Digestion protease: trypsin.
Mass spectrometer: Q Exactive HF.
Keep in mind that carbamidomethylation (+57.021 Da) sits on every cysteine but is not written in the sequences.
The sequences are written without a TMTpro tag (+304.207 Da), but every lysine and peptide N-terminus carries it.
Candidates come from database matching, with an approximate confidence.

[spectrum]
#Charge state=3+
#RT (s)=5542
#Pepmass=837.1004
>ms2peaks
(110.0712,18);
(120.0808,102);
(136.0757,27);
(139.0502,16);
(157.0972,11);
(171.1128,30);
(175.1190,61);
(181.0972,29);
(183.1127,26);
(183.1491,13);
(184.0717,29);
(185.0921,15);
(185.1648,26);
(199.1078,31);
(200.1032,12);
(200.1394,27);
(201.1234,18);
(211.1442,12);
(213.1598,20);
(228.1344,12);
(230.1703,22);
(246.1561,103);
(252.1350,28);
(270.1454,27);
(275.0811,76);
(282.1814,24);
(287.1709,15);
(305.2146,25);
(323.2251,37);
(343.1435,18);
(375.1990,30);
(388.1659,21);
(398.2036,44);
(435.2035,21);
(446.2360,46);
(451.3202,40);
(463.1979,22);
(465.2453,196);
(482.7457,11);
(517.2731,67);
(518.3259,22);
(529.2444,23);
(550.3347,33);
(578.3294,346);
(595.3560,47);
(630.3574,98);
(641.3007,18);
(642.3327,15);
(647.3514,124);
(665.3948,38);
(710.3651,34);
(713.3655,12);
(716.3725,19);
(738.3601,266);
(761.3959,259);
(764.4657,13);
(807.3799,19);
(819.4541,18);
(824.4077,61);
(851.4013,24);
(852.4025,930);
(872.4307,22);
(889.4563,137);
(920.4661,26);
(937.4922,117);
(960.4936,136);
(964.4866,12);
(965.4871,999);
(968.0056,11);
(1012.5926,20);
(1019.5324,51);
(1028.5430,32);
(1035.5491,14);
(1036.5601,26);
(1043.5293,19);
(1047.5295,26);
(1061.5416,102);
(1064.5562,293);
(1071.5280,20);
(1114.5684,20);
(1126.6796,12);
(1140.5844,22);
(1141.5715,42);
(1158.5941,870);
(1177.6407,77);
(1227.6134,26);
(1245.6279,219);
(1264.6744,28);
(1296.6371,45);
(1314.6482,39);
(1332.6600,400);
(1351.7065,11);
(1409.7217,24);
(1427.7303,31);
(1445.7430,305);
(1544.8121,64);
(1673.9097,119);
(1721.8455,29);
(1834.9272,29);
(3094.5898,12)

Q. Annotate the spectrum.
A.
175.1190	y1
246.1561	y2
375.1990	y3
446.2360	y4
517.2731	y5
630.3574	y6
761.3959	y7
889.4563	y8
960.4936	y9
1061.5416	y10
1158.5941	y11
1245.6279	y12
1332.6600	y13
1445.7430	y14
1544.8121	y15
465.2453	b1
578.3294	b2
738.3601	b3
852.4025	b4
965.4871	b5
1064.5562	b6
1177.6407	b7
1264.6744	b8
1351.7065	b9
872.4307	y8-NH3
1043.5293	y10-H2O
1140.5844	y11-H2O
1141.5715	y11-NH3
1227.6134	y12-H2O
1314.6482	y13-H2O
1427.7303	y14-H2O
1047.5295	b6-NH3
550.3347	a2
710.3651	a3
824.4077	a4
937.4922	a5
1036.5601	a6
157.0972	SP-CO internal
171.1128	PT-CO internal
181.0972	PT-H2O internal
183.1127	LS-H2O internal
185.0921	SP internal
185.1648	LV-CO internal
199.1078	PT internal
200.1032	AQ internal
200.1394	NL-CO internal
201.1234	LS internal
213.1598	LV internal
228.1344	NL internal
252.1350	PTA-H2O internal
270.1454	PTA internal
275.0811	CN internal
388.1659	LCN internal
398.2036	PTAQ internal
529.2444	PTAQM internal
642.3327	PTAQML internal
305.2146	tag ion

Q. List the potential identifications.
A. CLCNLVLSSPTAQMLAAEAR
Confidence: secure

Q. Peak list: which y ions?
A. y1, y2, y3, y4, y5, y6, y7, y8, y9, y10, y11, y12, y13, y14 and y15.

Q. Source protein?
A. Chaperone Ric-8A (Ric8a, Q80ZG1), residues 120 to 139.

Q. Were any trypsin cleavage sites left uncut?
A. None were missed.

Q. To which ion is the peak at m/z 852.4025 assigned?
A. You are looking at b4 at m/z 852.4025, which corresponds to the first 4 residues (CLCN), charge 1+.